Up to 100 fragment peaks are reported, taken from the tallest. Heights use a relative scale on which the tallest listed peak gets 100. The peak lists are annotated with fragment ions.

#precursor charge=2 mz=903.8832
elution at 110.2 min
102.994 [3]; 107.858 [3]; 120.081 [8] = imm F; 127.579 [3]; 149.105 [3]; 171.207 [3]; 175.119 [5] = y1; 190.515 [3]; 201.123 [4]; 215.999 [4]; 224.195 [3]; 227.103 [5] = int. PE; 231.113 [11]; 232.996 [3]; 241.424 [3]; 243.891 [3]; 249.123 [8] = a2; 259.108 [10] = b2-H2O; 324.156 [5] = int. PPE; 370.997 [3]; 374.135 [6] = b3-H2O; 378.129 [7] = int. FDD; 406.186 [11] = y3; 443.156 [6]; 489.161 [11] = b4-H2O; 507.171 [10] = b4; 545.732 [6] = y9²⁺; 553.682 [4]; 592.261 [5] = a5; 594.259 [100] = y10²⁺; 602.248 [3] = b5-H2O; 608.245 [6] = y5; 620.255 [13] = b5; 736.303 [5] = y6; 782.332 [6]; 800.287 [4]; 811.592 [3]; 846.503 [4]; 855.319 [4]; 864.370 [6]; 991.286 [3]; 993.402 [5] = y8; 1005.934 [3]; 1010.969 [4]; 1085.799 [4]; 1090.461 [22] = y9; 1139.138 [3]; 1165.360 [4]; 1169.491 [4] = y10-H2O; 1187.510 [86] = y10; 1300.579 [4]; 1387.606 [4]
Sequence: EFDDLPPEQQSDAC[Carbamidomethyl]R (confidence 0.99)
Elemental formula: C74H111N21O30S
Monoisotopic mass: 1805.7526 Da
Error: -0.4 ppm
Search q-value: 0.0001
From protein: Calcium-transporting ATPase (bma-sca-1, A0A0I9R347)
Residues: 659-673
Residues whose order the peaks leave open: E1-D4, E8-Q9, S11-D12, A13-C14

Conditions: Species: Brugia malayi. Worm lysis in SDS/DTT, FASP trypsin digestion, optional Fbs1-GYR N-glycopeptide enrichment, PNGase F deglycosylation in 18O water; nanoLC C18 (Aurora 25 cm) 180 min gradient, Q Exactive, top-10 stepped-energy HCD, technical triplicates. Sample conditions: material: whole worms; time: adult male; treatment: PNGase F deglycosylation in 18O water; extract: total tryptic peptides (no enrichment). enzyme=trypsin. Instrument of acquisition: Q Exactive.